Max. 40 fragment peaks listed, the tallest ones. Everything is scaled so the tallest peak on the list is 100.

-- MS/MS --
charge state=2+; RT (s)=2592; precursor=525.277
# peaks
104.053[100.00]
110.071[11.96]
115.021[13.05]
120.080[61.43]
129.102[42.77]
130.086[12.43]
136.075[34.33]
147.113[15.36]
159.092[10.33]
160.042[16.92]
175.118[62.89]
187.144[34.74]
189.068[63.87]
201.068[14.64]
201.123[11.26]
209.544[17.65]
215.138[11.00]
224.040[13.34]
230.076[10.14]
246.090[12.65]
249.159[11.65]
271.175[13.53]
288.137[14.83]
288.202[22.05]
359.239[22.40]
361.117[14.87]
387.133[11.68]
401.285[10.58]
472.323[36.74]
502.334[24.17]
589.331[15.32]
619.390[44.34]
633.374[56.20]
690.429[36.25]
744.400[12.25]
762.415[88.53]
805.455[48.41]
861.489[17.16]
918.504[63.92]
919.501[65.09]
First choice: MGVEMTLLR
Match probability: 0.99
Modifications: none
Chemical formula: C44H80N12O13S2
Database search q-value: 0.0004
Precursor neutral mass: 1048.539 Da
Order not shown by the fragments: none
Peak labels:
ion	m/z
y1+	175.118
y2+	288.202
y3+	401.285
y4+	502.334
y5+	633.374
y6+	762.415
y7+	861.489
y8+	918.504
b2+	189.068
b3+	288.137
y2-NH3+	271.175
y6-H2O+	744.400
internal TL-CO	187.144
internal TL	215.138
imm(M)	104.053
y8+ iso1	919.501

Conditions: Protease for the digest: trypsin. MS used: Q Exactive HF.